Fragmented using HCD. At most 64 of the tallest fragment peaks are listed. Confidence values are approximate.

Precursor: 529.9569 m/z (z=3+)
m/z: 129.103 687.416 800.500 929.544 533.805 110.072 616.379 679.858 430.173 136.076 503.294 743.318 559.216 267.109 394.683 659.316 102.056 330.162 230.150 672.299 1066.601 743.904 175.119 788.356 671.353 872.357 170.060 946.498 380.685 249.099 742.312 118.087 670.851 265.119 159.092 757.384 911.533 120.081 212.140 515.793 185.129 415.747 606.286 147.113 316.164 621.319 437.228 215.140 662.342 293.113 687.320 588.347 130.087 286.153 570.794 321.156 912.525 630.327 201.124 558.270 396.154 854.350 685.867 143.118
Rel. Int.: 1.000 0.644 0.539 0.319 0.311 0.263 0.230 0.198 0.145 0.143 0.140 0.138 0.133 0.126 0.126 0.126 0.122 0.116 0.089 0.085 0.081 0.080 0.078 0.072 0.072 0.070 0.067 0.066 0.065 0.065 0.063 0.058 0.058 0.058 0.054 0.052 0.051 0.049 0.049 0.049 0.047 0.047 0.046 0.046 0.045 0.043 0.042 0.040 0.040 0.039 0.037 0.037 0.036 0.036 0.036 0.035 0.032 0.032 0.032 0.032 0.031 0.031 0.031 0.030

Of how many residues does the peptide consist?
Residues: 13.

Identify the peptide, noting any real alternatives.
  TKYEHELALRQTV (very strong, 99%)

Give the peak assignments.
E immonium = 102.056; H immonium = 110.072; y1 = 118.087; Y immonium = 136.076; int LA = 185.129; y2-H2O = 201.124; b2-H2O = 212.140; b2 = 230.150; int EH-H2O = 249.099; int YE-CO = 265.119; int EH = 267.109; int YE = 293.113; b5-H2O^2 = 321.156; b5^2 = 330.162; b6^2 = 394.683; int EHE = 396.154; int YEH = 430.173; y4 = 503.294; y9^2 = 533.805; int KYEH = 558.270; int YEHE = 559.216; y5 = 616.379; b5 = 659.316; y11-H2O^2 = 670.851; y11-H2O^2+i = 671.353; y11^2 = 679.858; y6 = 687.416; y12^2 = 743.904; b6 = 788.356; y7 = 800.500; y8-H2O = 911.533; y8-NH3 = 912.525; y8 = 929.544; y9 = 1066.601

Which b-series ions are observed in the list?
b2, b5 and b6.

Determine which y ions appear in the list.
y1, y4, y5, y6, y7, y8, y9, y11 and y12.

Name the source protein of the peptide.
Keratin, type I cytoskeletal 16 (KRT16, P08779), residues 204 to 216.

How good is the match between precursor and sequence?
Calc. m/z 529.9545, error +4.5 ppm.